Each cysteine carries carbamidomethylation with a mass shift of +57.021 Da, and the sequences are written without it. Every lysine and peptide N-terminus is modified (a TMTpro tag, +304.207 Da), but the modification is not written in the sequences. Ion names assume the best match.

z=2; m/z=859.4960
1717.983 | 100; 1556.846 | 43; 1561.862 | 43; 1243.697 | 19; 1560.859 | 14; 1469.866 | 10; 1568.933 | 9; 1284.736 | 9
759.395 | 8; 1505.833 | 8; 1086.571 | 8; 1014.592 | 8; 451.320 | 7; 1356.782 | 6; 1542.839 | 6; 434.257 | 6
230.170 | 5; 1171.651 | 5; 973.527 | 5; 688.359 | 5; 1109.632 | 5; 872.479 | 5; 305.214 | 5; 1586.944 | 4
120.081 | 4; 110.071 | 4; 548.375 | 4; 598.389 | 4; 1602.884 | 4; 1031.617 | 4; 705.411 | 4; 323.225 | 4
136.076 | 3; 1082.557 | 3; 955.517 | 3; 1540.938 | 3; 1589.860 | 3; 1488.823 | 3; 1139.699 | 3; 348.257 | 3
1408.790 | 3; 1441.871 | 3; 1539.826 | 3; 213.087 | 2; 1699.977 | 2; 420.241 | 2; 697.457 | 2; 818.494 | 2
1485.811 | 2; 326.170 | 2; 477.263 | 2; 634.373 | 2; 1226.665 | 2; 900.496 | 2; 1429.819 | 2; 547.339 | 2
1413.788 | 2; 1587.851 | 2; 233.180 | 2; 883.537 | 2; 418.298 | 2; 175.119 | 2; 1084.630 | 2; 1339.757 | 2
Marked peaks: 305.21 is tag ion, 326.17 is internal-PDI, 434.26 is b1, 547.34 is b2, 634.37 is b3, 705.41 is b4, 818.49 is b5, 900.50 is y8, 1014.59 is b7-NH3, 1031.62 is b7, 1171.65 is y11, 1226.67 is b9-NH3, 1243.70 is b9, 1284.74 is y12, 1339.76 is b10-NH3, 1356.78 is b10, 1441.87 is a11, 1469.87 is b11, 1540.94 is a12, 1568.93 is b12, 1717.98 is parent
ID: ELSALGRPDILVM, 99%
Formula: C70[13C]7H133N17[15N]2O22S
Theoretical neutral mass: 1716.9769 Da
Mass error: +0.3 ppm
Bond coverage: 10 of 12
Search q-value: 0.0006
Species: Rattus norvegicus
Neutral mass: 1716.977 Da

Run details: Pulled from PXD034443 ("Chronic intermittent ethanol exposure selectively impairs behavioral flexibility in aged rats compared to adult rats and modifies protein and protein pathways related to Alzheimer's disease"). Origin (species): Rattus norvegicus. Cleaved with trypsin. Instrument: Q Exactive HF.